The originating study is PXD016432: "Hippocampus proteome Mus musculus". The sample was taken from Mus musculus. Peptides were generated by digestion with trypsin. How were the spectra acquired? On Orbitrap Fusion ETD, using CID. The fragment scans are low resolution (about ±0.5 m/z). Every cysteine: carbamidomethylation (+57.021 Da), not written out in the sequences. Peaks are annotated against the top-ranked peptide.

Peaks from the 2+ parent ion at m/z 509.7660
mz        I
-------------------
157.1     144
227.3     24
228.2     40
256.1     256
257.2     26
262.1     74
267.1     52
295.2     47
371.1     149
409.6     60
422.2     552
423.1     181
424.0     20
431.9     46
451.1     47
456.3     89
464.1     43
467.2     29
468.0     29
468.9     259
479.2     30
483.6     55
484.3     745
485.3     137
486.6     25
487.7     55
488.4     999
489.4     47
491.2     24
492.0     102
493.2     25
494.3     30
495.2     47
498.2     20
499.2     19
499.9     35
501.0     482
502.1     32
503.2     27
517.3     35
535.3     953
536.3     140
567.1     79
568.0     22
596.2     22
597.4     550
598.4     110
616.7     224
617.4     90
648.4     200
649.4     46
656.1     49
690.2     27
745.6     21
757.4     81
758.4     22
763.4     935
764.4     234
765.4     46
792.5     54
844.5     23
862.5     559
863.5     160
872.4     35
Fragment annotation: 157.1 is b1 | 228.2 is a2 | 256.1 is b2 | 262.1 is y2 | 371.1 is b3 | 422.2 is y3 | 423.1 is y3 M+1 | 456.3 is a4 | 484.3 is b4 | 485.3 is b4 M+1 | 501.0 is p-18^2+ | 517.3 is y4-18 | 535.3 is y4 | 536.3 is y4 M+1 | 597.4 is b5 | 598.4 is b5 M+1 | 648.4 is y5 | 649.4 is y5 M+1 | 757.4 is b6 | 758.4 is b6 M+1 | 763.4 is y6 | 764.4 is y6 M+1 | 862.5 is y7 | 863.5 is y7 M+1 | 872.4 is b7
ID: (+43.01)-LVDIICDK [high, 90%]
Formula: C43H75N11O15S
Precursor error: +0.9 ppm
Explained intensity: 70%